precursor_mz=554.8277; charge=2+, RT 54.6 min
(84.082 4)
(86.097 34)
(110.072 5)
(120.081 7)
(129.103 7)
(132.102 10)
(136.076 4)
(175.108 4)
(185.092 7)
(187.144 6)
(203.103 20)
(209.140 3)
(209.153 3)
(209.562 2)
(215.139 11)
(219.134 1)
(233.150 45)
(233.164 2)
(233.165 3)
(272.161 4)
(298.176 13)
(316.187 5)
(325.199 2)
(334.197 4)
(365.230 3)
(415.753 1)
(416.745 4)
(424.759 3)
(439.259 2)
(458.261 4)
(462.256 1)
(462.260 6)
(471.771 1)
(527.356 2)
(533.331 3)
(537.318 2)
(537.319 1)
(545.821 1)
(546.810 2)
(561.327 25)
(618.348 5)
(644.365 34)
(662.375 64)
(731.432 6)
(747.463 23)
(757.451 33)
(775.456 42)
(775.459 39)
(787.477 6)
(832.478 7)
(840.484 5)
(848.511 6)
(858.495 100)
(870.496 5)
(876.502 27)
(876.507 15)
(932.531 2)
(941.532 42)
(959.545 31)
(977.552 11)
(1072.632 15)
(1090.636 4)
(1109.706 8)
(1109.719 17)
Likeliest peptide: APRHVTLTTL
Probability: 99%
Other candidates: none in contention
Mods: none | Calculated monoisotopic mass: 1107.6400 Da | Mass error: +0.7 ppm | Explained intensity: 66% | Bonds covered: 7 of 9 | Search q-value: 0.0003 | Species: Homo sapiens | Order not shown by the fragments: A1-R3
Identified fragments: 858.495: b8-H2O+, 662.375: b6+, 233.150: y2+, 775.456: b7+, 644.365: b6-H2O+, 86.097: L/I immonium, 757.451: b7-H2O+, 959.545: b9-H2O+, 561.327: b5+, 747.463: a7+, 203.103: internal-TT, 876.507: b8+, 977.552: b9+, 215.139: y2-H2O+, 132.102: y1+, 185.092: internal-TT-H2O, 848.511: a8+, 110.072: H immonium, 316.187: y3-H2O+, 334.197: y3+, 175.108: internal-TT-CO, 272.161: b5-H2O++, 533.331: a5+, 325.199: b3+, 545.821: precursor-H2O++, 462.256: b4+

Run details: The sample comes from Homo sapiens. Recorded for this sample: material: lung tumor tissue; clinical group: non-small cell lung carcinoma; extract: MHC class I immunoprecipitation (W6/32), eluted peptides. Protease: none. Data acquired on orbitrap.